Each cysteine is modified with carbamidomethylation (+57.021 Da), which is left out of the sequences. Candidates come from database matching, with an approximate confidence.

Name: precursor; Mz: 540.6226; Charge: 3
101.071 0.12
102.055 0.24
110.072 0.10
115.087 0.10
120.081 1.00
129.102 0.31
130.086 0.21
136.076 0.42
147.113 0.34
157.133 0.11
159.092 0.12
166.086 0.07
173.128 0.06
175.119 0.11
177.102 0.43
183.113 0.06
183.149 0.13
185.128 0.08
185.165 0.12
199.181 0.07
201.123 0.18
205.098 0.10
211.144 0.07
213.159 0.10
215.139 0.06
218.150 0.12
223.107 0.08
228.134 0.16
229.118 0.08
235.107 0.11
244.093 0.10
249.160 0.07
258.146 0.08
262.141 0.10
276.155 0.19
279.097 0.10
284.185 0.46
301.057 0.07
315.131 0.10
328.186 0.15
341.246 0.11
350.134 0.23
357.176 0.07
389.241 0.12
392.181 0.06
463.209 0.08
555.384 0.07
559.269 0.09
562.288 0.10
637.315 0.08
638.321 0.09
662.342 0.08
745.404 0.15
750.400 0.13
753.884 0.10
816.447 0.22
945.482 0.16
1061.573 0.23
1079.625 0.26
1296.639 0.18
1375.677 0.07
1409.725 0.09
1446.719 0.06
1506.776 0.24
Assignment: VLDYAIEADQLIEK
Confidence: very high, 99%
Modified residues: none
Molecular formula: C73H118N16O25
Error: +0.3 ppm
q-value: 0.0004
Protein's organism: Danio rerio
Measured neutral mass: 1618.846 Da
Residues whose order the peaks leave open: V1-L2, Y4-A5, D9-L11
Annotation: 101.07 = immonium Q; 102.06 = immonium E; 129.10 = y_1-H2O; 130.09 = y_1-NH3; 136.08 = immonium Y; 147.11 = y_1; 185.17 = a_2; 213.16 = b_2; 258.15 = y_2-H2O; 276.16 = y_2; 315.13 = internal-ADQ; 328.19 = b_3; 350.13 = internal-DYA; 357.18 = internal-DQL; 389.24 = y_3; 392.18 = internal-LDY; 562.29 = b_5; 638.32 = y_11-NH3^2+; 745.40 = y_6; 816.45 = y_7; 945.48 = y_8

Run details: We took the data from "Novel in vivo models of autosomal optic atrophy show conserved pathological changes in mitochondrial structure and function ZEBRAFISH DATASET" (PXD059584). Sample from Danio rerio. The sample: material: larval heads. Cleavage enzyme: trypsin. Acquired on Q Exactive. The peak lists were processed by MaxQuant, which moves fragments of known charge to their 1+ m/z.